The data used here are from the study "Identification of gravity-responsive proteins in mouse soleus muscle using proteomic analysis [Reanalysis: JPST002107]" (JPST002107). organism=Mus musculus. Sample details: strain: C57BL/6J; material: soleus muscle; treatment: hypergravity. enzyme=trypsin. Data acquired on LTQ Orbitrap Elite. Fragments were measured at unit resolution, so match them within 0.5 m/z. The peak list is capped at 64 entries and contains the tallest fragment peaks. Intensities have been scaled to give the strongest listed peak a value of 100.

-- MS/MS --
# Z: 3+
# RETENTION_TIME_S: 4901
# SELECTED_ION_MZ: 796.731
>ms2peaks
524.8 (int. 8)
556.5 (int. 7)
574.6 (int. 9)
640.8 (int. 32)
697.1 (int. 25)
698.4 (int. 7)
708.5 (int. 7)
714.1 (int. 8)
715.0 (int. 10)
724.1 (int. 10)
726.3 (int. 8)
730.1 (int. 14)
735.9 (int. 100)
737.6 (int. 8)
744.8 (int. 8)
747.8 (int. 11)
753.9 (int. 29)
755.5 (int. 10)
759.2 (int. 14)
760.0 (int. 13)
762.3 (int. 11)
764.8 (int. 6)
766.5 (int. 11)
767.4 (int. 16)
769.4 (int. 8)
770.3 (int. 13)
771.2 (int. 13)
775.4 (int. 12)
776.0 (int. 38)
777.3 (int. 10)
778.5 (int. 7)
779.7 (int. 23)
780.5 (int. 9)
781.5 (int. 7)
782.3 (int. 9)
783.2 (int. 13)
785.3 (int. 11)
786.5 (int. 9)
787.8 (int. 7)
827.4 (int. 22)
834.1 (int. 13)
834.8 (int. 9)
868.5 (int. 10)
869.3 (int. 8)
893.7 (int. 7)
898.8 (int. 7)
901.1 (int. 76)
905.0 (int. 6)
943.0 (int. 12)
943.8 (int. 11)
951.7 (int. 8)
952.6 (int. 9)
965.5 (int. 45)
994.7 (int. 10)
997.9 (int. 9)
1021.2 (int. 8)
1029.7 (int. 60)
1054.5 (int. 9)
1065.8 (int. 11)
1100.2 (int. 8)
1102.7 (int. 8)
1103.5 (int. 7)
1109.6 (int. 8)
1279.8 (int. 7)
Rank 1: LAM(+15.99)QEFM(+15.99)ILPVGASSFKEAMR
Confidence: 90%
Modifications: oxidation on M3 and oxidation on M7 | Elemental formula: C105H170N26O31S3 | Explained intensity: 13% | Protein: Beta-enolase (Eno3, P21550) | Location: 163-183 | Organism: Mus musculus | Neutral mass: 2387.171 Da | Order not shown by the fragments: M3-F6, M7-I8, P10-S14, S15-R21
Labelled peaks: 640.8 [y12++]; 697.1 [y13++]; 827.4 [y15++]; 759.2 [y20+++]; 868.5 [y7+]; 1102.7 [y19++]; 1109.6 [b9+]; 1279.8 [y12+]